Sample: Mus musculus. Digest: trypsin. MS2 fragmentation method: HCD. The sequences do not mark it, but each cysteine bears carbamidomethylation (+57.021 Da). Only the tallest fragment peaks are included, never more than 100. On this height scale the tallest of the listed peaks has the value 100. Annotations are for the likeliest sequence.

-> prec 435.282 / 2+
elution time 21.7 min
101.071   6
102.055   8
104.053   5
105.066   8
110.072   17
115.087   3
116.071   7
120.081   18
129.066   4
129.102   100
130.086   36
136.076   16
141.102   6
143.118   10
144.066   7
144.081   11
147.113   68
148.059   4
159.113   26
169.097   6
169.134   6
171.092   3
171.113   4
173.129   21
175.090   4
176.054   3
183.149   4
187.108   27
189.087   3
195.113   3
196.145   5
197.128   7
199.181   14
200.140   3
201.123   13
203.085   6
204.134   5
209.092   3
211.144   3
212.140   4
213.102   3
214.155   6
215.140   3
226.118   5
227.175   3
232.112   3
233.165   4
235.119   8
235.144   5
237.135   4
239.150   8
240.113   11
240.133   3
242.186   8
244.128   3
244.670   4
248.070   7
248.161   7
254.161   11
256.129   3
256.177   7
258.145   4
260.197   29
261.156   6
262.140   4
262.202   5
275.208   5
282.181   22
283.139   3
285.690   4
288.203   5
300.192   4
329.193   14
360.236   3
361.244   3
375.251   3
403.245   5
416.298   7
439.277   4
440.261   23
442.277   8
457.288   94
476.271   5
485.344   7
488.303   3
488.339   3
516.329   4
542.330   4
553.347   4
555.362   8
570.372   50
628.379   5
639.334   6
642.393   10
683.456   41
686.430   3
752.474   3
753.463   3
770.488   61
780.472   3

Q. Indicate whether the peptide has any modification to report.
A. No reportable modification.

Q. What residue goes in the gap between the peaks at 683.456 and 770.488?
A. The spacing of 87.032 matches serine (S), whose residue mass is 87.032.

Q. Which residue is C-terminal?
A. That is lysine (K).

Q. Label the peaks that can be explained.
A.
129.10,y1-H2O
130.09,y1-NH3
147.11,y1
159.11,a2
169.10,b2-H2O
173.13,internal SI-CO
183.15,internal IP-CO
187.11,b2
199.18,internal II-CO
201.12,internal SI
204.13,y2
211.14,internal IP
227.18,internal II
254.16,internal PR
282.18,b3-H2O
285.69,y5^2+
300.19,b3
360.24,y3
439.28,y4-H2O
440.26,y4-NH3
457.29,y4
553.35,y5-NH3
570.37,y5
683.46,y6
752.47,y7-H2O
753.46,y7-NH3
770.49,y7

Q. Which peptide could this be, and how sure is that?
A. VSIIPRGK [0.99]

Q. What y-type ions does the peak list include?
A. y1, y2, y3, y4, y5, y6 and y7.

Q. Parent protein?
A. Mitochondrial inner membrane m-AAA protease component AFG3L1 (Afg3l1, Q920A7), residues 586 to 593; number of other genes with the same peptide: 1.

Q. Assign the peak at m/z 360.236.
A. The peak at m/z 360.236 is the ion y3, which here means the last 3 residues (RGK), charge 1+.